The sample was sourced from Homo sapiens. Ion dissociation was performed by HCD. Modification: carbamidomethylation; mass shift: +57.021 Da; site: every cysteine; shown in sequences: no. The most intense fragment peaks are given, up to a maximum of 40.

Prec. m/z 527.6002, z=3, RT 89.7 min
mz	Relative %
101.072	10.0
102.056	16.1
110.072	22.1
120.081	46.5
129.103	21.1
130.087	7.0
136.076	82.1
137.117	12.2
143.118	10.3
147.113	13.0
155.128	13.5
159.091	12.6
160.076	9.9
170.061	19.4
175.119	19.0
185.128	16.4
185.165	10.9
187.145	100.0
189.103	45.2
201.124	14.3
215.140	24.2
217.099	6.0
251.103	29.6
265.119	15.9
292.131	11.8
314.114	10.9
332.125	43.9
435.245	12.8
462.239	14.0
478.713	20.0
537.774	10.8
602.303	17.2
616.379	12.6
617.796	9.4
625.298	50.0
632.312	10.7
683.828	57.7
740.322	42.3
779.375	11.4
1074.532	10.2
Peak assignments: 175.119 y1 +R, 616.379 y5, 537.774 y9++, 602.303 y10++ +E, 683.828 y11++ +Y, 215.140 b2 +TI, 187.145 a2, 102.056 Imm-E, 136.076 Imm-Y
Assignment: TIYEDEDVKEAIR
Posterior probability: 90%
Molecular formula: C68H109N17O26
Precursor mass error: +3.7 ppm
Bonds covered: 5 of 12
Protein: Cytochrome b-c1 complex subunit 7 (UQCRB, P14927)
Species: Homo sapiens
Measured neutral mass: 1579.779 Da
Order not shown by the fragments: T1-I2, D5-V8, K9-I12